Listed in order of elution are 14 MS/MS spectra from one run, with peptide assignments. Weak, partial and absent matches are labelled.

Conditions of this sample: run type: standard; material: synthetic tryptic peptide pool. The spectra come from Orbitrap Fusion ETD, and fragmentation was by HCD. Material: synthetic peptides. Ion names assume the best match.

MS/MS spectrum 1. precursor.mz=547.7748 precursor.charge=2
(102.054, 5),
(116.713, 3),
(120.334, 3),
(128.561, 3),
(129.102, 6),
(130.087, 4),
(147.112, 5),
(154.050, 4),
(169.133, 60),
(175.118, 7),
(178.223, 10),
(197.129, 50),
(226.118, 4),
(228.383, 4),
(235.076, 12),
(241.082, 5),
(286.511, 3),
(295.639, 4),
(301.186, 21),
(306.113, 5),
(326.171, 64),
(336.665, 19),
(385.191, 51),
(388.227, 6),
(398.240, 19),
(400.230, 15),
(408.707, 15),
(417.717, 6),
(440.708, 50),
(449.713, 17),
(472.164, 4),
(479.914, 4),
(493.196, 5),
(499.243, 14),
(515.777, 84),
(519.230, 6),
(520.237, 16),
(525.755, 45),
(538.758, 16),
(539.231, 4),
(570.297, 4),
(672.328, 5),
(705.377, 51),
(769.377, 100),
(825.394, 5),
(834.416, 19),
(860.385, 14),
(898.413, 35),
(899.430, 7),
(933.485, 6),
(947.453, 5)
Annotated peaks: no assignments
Ranking: none found

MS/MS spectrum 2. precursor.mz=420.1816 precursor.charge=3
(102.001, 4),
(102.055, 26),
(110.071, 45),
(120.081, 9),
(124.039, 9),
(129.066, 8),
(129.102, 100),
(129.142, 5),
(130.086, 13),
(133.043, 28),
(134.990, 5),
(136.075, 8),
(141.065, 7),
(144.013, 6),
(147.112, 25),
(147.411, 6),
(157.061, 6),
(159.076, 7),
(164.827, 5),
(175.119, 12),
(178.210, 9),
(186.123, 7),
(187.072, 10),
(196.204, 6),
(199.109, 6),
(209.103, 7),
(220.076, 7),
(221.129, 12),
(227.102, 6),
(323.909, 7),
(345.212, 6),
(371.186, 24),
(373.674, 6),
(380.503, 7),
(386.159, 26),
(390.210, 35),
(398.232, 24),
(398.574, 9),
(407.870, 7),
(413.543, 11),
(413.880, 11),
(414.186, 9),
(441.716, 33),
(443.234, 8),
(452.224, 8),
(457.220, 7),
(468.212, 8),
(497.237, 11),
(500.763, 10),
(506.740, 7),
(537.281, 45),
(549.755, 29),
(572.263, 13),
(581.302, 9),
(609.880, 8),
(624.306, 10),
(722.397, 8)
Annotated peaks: no assignments
Ranking: no reliable match

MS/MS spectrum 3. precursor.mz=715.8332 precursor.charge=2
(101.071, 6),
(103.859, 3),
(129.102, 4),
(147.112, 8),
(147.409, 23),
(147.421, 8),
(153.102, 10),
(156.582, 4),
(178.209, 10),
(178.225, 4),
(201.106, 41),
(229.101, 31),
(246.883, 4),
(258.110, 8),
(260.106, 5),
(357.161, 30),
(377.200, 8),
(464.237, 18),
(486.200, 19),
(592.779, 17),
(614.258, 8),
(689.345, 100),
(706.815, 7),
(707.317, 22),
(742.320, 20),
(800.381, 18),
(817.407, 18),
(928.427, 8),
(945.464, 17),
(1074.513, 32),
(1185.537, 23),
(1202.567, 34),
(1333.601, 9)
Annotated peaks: {"y1+ +K": 147.11, "y7+": 945.46, "y8+ +E": 1074.51, "b2+ +QE": 258.11, "b9++": 614.26, "y1-H2O+": 129.10, "y7-NH3+": 928.43, "a1+": 101.07, "parent-H2O++": 706.82, "parent-NH3++": 707.32}
Ranking:
- QEVEKHC[Carbamidomethyl]RC[Carbamidomethyl]GK, highly likely

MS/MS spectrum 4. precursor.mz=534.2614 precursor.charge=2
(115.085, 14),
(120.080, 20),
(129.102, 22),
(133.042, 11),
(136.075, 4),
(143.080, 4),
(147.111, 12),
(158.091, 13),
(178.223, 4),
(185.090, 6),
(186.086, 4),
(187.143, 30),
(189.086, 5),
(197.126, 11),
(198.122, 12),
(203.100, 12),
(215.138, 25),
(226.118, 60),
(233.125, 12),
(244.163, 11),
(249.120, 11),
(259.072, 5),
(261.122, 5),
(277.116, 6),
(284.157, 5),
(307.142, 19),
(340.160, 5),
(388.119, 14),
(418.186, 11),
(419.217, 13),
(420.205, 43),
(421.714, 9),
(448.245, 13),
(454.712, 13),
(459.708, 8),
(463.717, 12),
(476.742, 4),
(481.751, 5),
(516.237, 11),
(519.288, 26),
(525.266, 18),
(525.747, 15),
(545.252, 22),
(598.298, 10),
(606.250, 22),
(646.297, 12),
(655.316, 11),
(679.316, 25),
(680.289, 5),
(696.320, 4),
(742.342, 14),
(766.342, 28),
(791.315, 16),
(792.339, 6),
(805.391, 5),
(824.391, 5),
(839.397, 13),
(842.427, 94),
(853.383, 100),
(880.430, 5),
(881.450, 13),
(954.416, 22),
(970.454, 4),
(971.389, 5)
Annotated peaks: no assignments
Ranking: none found

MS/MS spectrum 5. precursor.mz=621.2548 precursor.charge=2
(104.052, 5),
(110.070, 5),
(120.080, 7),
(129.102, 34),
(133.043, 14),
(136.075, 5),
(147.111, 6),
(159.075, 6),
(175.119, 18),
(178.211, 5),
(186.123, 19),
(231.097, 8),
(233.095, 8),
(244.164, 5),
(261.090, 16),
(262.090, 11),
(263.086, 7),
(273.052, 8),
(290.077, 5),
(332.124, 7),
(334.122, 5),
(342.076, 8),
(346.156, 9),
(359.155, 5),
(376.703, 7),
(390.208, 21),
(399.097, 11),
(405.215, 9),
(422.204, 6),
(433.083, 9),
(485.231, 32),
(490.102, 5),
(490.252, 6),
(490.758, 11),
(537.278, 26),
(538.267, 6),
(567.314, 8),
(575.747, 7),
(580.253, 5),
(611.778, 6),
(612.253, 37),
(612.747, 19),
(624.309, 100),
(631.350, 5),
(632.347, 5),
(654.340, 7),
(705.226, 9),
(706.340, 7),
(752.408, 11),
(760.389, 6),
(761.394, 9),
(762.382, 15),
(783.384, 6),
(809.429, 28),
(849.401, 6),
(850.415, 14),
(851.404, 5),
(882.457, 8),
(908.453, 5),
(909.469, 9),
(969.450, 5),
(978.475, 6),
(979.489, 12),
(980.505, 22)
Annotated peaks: no assignments
Ranking: unassigned

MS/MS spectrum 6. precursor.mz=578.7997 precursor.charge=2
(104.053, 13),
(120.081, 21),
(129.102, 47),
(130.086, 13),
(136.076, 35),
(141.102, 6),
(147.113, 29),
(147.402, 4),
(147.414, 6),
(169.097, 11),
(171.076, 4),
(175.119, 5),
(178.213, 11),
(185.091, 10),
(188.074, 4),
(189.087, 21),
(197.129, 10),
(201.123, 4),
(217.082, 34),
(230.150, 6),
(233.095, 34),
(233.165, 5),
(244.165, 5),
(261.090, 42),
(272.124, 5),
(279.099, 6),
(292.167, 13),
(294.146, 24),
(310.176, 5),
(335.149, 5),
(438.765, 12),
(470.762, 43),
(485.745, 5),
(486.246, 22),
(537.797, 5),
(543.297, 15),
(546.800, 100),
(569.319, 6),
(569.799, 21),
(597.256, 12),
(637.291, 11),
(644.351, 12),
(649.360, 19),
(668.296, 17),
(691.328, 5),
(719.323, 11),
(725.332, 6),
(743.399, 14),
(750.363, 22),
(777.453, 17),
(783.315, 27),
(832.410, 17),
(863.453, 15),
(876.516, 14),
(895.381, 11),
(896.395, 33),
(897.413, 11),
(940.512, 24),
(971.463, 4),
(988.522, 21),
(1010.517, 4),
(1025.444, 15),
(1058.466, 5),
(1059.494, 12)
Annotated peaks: no assignments
Ranking: unknown

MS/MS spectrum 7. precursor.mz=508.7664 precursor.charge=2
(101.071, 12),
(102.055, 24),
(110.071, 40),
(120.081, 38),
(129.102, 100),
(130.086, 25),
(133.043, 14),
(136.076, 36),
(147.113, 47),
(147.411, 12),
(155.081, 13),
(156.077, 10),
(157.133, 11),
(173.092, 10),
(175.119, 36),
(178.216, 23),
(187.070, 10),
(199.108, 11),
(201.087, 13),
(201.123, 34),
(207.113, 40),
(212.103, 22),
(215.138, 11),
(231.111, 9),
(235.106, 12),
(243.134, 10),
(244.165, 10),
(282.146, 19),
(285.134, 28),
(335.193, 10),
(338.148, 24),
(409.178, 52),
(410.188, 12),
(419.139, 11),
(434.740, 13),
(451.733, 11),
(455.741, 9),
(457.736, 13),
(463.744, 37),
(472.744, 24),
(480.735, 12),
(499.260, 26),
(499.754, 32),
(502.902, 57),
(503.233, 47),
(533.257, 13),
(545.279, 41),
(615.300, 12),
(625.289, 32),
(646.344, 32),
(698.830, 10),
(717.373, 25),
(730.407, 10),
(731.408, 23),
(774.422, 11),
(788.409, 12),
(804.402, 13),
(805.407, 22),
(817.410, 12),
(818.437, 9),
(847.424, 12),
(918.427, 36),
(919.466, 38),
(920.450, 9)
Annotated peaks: no assignments
Ranking: no confident match

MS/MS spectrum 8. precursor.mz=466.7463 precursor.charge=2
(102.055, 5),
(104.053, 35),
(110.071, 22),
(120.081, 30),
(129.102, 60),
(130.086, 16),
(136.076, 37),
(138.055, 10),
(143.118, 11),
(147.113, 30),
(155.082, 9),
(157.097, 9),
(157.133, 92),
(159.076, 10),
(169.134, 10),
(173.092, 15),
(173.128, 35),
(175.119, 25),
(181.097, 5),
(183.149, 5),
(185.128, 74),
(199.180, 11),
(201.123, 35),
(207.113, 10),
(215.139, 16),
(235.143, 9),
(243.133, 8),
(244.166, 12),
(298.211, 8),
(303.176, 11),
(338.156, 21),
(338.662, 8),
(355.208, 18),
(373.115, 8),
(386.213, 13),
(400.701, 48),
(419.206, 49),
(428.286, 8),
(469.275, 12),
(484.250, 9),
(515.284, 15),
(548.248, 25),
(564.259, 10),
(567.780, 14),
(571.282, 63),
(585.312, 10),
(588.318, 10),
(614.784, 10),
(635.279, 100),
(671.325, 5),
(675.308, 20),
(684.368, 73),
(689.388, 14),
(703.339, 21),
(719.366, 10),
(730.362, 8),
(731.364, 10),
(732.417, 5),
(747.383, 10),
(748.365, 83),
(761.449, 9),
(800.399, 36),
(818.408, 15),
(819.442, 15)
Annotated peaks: no assignments
Ranking: no peptide assigned

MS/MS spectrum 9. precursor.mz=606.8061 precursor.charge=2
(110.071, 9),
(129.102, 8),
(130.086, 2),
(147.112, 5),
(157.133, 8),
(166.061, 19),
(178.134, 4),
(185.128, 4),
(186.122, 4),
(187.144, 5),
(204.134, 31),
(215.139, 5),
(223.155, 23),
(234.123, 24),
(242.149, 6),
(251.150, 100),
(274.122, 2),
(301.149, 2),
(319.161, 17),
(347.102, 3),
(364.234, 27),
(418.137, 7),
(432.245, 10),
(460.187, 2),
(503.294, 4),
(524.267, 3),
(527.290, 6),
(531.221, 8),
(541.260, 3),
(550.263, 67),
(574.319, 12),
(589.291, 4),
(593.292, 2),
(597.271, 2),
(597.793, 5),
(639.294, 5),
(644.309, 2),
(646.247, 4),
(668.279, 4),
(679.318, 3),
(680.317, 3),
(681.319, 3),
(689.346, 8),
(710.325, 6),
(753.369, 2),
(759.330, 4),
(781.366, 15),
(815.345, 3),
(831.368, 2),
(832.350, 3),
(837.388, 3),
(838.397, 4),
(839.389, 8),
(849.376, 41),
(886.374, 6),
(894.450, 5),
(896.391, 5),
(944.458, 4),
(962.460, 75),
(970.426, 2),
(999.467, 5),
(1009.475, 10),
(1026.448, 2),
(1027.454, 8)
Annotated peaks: no assignments
Ranking: unassigned

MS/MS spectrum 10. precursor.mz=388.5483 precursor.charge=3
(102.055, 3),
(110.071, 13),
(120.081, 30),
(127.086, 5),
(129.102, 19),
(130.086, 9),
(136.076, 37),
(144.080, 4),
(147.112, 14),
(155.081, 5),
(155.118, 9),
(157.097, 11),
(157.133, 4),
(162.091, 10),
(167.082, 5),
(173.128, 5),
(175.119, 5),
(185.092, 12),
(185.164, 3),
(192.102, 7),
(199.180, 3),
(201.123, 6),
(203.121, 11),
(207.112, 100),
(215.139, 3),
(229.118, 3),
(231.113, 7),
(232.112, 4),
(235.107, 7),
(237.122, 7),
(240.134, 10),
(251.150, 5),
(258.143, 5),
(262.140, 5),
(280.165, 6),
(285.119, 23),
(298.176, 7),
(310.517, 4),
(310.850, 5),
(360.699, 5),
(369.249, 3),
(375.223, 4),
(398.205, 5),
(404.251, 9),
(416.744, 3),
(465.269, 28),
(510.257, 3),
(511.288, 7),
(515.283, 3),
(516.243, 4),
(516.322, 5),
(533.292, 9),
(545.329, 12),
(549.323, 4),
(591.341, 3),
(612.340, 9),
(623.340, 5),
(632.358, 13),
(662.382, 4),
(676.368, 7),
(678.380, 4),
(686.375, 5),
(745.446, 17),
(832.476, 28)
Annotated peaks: no assignments
Ranking: no reliable match

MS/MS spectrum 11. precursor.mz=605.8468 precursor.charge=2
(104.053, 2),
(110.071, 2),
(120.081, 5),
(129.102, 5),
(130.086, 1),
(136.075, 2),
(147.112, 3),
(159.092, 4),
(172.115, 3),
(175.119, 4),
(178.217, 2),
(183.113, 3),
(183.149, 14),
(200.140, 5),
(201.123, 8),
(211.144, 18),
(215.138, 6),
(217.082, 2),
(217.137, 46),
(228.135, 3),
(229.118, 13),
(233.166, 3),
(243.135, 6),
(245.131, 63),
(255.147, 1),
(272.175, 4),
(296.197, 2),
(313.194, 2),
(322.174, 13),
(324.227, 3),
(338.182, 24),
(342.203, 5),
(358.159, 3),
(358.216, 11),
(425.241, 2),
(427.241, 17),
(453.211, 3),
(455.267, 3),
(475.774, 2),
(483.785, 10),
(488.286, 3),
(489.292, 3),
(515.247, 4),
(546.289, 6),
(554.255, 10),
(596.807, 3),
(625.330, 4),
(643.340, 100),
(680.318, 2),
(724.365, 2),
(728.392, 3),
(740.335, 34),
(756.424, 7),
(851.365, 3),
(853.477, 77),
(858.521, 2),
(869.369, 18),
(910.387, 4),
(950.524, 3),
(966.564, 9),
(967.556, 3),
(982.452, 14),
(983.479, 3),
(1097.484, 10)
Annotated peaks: no assignments
Ranking: no peptide assigned

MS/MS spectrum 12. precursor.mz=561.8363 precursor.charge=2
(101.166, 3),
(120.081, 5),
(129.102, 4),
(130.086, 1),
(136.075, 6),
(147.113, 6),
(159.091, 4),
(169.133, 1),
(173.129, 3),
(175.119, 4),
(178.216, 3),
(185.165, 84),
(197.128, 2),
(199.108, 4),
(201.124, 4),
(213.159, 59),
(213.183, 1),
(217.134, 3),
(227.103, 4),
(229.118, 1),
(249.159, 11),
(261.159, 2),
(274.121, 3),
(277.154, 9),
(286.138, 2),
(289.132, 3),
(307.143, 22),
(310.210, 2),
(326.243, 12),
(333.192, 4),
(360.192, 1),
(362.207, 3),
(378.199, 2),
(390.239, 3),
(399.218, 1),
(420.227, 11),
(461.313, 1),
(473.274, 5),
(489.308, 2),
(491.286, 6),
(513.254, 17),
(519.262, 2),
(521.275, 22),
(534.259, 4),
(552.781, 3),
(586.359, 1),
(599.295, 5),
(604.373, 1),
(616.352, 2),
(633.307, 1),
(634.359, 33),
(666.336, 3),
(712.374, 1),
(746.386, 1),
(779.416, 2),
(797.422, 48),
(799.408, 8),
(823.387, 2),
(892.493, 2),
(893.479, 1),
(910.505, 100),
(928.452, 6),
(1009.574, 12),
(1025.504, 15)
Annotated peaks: no assignments
Ranking: no confident match

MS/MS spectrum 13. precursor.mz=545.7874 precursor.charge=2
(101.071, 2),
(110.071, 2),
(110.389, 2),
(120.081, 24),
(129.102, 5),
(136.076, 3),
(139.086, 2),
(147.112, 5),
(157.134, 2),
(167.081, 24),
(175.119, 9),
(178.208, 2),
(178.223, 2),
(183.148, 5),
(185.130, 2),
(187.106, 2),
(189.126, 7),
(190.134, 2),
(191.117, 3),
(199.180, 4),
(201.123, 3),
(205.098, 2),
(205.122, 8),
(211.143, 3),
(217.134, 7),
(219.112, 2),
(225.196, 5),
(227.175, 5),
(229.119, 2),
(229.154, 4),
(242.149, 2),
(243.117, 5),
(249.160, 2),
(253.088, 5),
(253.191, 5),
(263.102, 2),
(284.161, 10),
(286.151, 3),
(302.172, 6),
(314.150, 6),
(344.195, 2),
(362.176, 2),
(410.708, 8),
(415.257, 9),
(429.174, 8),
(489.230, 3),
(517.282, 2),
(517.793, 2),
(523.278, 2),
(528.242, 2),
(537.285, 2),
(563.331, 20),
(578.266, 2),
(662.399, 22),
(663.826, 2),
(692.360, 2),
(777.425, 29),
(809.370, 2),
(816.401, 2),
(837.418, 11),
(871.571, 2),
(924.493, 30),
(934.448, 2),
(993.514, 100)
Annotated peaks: no assignments
Ranking: unknown

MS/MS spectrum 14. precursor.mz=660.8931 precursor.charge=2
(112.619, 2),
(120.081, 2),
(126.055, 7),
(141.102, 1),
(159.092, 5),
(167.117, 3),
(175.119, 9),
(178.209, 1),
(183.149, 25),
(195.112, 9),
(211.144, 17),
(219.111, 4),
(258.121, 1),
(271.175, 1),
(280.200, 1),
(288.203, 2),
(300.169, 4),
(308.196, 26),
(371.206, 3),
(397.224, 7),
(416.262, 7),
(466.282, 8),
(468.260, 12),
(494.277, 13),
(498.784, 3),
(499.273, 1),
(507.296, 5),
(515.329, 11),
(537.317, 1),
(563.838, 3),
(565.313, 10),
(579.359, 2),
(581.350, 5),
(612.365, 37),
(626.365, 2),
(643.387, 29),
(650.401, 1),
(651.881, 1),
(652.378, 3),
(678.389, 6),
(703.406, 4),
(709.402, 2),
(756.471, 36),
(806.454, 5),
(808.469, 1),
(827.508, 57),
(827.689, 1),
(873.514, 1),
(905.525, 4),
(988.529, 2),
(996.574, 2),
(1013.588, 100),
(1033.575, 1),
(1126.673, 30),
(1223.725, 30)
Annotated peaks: {"y1+ +R": 175.12, "y2+ +L": 288.20, "y3+ +Q": 416.26, "y4+ +V": 515.33, "y5+ +Q": 643.39, "y6+ +I": 756.47, "y7+ +A": 827.51, "y8+ +W": 1013.59, "y8++": 507.30, "y9+ +I": 1126.67, "y9++": 563.84, "y10+ +P": 1223.73, "y10++": 612.37, "b2+ +PP": 195.11, "b3+ +I": 308.20, "b4+ +W": 494.28, "b5+ +A": 565.31, "b6+ +I": 678.39, "b7+ +Q": 806.45, "b8+ +V": 905.53, "b9+ +Q": 1033.58, "y2-NH3+": 271.18, "y5-NH3+": 626.37, "y8-NH3++": 498.78, "a2+": 167.12, "a3+": 280.20, "a4+": 466.28, "a5+": 537.32, "a6+": 650.40, "parent-H2O++": 651.88, "parent-NH3++": 652.38, "int PI-CO": 183.15, "int PI": 211.14, "int WA": 258.12, "int IW": 300.17, "int IWA": 371.21, "int PIW": 397.22, "int PIWA": 468.26, "int WAIQ": 499.27, "int PIWAI": 581.35, "int PIWAIQ": 709.40, "imm. W": 159.09}
Ranking:
- PPIWAIQVQLR, highly likely